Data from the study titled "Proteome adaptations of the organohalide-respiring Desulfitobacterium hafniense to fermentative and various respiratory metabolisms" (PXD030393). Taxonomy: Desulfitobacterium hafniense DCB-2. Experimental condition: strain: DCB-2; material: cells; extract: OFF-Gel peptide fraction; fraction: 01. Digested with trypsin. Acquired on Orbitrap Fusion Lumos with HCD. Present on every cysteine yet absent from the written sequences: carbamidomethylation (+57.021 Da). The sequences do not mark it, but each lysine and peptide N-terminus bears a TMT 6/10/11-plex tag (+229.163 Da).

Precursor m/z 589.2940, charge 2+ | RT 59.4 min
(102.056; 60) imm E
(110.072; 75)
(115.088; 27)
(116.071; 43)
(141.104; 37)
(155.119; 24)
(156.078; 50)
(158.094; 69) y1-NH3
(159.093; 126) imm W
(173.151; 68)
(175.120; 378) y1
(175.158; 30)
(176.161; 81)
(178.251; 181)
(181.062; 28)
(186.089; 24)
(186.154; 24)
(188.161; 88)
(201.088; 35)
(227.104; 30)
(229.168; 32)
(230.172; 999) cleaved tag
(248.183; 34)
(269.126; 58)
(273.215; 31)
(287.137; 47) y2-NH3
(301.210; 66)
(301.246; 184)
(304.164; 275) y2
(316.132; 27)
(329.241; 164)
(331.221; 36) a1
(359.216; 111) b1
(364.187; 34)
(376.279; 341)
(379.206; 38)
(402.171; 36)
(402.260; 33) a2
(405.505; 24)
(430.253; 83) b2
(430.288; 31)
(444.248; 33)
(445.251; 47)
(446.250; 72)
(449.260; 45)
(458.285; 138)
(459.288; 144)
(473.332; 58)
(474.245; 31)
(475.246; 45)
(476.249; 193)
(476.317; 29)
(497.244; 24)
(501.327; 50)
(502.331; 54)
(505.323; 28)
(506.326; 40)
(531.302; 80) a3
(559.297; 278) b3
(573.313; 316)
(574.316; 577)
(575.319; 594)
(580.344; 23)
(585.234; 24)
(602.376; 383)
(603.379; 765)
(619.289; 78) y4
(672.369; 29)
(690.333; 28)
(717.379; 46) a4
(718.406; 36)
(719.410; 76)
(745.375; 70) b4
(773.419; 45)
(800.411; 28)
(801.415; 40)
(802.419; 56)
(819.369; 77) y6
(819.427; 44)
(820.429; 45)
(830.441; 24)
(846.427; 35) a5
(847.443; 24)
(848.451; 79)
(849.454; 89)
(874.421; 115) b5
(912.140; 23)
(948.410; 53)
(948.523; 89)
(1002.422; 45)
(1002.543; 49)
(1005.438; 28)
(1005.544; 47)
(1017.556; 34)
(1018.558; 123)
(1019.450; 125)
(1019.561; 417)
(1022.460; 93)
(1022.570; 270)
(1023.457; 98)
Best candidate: EAEWEER (98%)
Mods: only the fixed ones
Calculated monoisotopic mass: 1176.5614 Da
Explained intensity: 28%
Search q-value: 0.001
Residues whose order the peaks leave open: none